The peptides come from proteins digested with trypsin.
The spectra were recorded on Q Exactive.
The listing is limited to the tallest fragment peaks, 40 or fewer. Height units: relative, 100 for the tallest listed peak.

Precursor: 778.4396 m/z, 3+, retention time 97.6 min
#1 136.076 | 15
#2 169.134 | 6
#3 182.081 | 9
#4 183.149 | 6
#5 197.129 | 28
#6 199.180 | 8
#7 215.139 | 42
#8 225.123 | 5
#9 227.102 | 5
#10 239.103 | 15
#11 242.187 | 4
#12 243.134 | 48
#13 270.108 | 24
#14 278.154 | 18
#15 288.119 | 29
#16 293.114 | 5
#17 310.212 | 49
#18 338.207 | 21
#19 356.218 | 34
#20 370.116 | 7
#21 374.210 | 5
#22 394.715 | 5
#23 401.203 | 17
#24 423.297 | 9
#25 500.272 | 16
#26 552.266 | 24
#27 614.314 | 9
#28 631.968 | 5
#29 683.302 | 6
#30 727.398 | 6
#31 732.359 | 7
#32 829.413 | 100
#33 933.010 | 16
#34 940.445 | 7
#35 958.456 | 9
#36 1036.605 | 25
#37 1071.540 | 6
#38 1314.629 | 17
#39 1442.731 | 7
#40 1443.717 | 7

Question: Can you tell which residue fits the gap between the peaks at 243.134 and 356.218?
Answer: Difference 113.084, in line with leucine or isoleucine (L/I) (residue mass 113.084).

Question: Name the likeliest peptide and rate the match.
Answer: ELLLPVLIKDQLEPPEIDMK
Posterior probability: 99%

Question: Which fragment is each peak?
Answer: 829.413 (y7), 310.212 (internal LPV), 243.134 (b2), 215.139 (a2), 356.218 (b3), 197.129 (internal PV), 552.266 (internal PPEID), 338.207 (b3-H2O), 278.154 (y2), 1314.629 (y11), 933.010 (y16++), 423.297 (internal LLPV), 958.456 (y8), 732.359 (y6), 1442.731 (y12), 940.445 (y8-H2O), 1071.540 (y9), 169.134 (internal PV-CO), 225.123 (b2-H2O), 227.102 (internal EP), 242.187 (internal IK)

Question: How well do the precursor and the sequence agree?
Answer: We calculate m/z 778.4394, so the error is +0.3 ppm.

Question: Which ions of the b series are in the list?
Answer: b2 and b3.

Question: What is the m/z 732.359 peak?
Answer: The signal at m/z 732.359 corresponds to y6, namely the last 6 residues (PEIDMK), charge 1+.